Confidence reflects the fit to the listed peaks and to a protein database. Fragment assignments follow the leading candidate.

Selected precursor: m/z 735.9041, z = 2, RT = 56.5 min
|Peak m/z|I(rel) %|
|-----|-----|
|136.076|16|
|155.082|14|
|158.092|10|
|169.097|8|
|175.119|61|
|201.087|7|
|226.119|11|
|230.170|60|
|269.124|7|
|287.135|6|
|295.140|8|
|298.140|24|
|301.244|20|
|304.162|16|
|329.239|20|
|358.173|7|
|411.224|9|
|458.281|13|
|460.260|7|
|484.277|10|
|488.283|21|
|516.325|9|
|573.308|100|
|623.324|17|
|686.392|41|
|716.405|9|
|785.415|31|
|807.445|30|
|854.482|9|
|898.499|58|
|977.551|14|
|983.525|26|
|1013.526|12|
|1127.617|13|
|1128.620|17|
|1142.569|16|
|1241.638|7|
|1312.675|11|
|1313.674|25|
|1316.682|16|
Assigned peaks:
175.119: y1+
304.162: y2+
488.283: y4+
785.415: y7+
898.499: y8+
1013.526: y9+
1142.569: y10+
329.239: b1+
458.281: b2+
573.308: b3+
686.392: b4+
854.482: b6+
983.525: b7+
158.092: y1-NH3+
287.135: y2-NH3+
358.173: y3-NH3+
301.244: a1+
169.097: int. PA
201.087: int. AE
298.140: int. PAE
411.224: int. IPAE
230.170: tag ion
Peptide matches:
- [+229.1629]-VEDIPAEIAER (prob. 99%)
Mods: a TMT 6/10/11-plex tag on the N-terminus; Elemental formula: C61[13C]4H108N15[15N]O22; Share of listed intensity explained: 70%; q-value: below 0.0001; Protein's organism: Synechococcus elongatus; Precursor neutral mass: 1469.794 Da

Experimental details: Derived from Synechococcus elongatus PCC 7942 = FACHB-805. Experimental condition: strain: PCC 7942. The enzyme used for digestion was trypsin. Note that the instrument was Q Exactive HF.